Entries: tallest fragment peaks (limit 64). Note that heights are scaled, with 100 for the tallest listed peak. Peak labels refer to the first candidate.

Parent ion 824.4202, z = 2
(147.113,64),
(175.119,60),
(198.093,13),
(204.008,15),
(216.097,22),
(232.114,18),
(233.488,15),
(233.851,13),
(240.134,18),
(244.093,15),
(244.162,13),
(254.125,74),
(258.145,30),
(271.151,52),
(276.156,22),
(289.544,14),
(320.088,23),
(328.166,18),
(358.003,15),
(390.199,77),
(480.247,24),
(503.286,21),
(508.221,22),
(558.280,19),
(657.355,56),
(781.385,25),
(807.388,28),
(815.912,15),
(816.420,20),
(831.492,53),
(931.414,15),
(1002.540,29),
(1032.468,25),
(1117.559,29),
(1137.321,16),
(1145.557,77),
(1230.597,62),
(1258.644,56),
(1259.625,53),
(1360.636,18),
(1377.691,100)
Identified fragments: [(147.113, "y1 +K"), (276.156, "y2 +E"), (390.199, "y3 +N"), (503.286, "y4 +I"), (558.280, "b5"), (657.355, "b6 +V"), (931.414, "b8 +C(+57.02)N"), (1032.468, "b9 +T"), (1145.557, "b10 +L"), (1258.644, "b11 +I"), (258.145, "y2-H2O"), (508.221, "b9-NH3++"), (1117.559, "a10"), (815.912, "parent-NH3++"), (816.420, "parent-NH3++ M+1")]
Sequence: RAGC(+57.02)IVC(+57.02)NTLINEK, probability 0.99
Modifications: carbamidomethylation on C4 and carbamidomethylation on C7
Elemental formula: C67H118N22O22S2
Calculated monoisotopic mass: 1646.8232 Da
Intensity explained: 40%
Cleavages seen: 8 of 13
Protein: Galectin-8 (LGALS8, O00214)
Location: 72-85

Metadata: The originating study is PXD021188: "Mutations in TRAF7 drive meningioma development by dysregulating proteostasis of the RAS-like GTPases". The biological source of the sample is Homo sapiens. Sample conditions: material: primary meningeal cells; extract: tryptic digest, total proteome. The peptides come from proteins digested with trypsin. Spectrometer: Q Exactive HF.